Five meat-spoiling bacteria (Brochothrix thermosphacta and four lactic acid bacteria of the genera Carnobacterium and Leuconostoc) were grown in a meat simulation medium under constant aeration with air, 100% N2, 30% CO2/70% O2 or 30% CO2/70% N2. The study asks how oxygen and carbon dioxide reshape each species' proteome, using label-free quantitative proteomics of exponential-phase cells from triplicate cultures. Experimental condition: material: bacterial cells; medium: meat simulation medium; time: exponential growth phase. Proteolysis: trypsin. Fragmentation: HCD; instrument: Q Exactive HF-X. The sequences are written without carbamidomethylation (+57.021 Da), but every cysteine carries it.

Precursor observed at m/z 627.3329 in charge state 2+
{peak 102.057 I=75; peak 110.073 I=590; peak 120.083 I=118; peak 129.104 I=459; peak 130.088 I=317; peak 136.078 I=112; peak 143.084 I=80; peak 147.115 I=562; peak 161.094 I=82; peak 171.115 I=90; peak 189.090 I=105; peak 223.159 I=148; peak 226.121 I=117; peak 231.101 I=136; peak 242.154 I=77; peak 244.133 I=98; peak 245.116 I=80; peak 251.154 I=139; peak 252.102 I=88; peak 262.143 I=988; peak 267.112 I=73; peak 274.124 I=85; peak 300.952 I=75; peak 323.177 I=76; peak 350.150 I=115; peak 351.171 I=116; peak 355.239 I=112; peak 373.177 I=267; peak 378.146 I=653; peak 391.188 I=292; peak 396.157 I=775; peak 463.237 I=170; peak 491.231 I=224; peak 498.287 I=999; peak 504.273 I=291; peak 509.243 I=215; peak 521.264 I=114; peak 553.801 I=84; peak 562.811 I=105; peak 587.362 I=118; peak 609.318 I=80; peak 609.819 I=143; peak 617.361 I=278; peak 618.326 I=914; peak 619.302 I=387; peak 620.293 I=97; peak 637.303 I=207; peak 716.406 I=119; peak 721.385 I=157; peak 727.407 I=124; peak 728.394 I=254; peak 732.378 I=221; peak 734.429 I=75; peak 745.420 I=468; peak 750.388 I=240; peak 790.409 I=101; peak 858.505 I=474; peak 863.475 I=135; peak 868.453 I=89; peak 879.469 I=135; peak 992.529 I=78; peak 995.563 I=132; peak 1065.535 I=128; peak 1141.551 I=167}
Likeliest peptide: EEHIQLLEDK
How sure: 99%
Other contenders: none
Mods: none; Formula: C54H88N14O20; Theoretical neutral mass: 1252.6299 Da; Error: +17.0 ppm; Matched intensity: 77%; Cleavages seen: 9 of 9
Ions assigned:
102.057  a1
110.073  H immonium
129.104  y1-H2O
130.088  y1-NH3
147.115  y1
223.159  int. HI-CO
231.101  a2
242.154  int. IQ
244.133  y2-H2O
245.116  y2-NH3
251.154  int. HI
262.143  y2
267.112  int. EH
355.239  int. IQL
373.177  y3-H2O
378.146  b3-H2O
391.188  y3
396.157  b3
491.231  b4-H2O
498.287  y8++
504.273  y4
509.243  b4
553.801  y9-H2O++
562.811  y9++
617.361  y5
618.326  precursor-H2O++
637.303  b5
727.407  y6-H2O
728.394  y6-NH3
732.378  b6-H2O
745.420  y6
750.388  b6
858.505  y7
863.475  b7
995.563  y8
Likely also present: IGDTFTVASSEK, charge 2, m/z 627.82; its peaks: b2 171.115, y5 521.264, y7 721.385, y8 868.453, y11 1141.551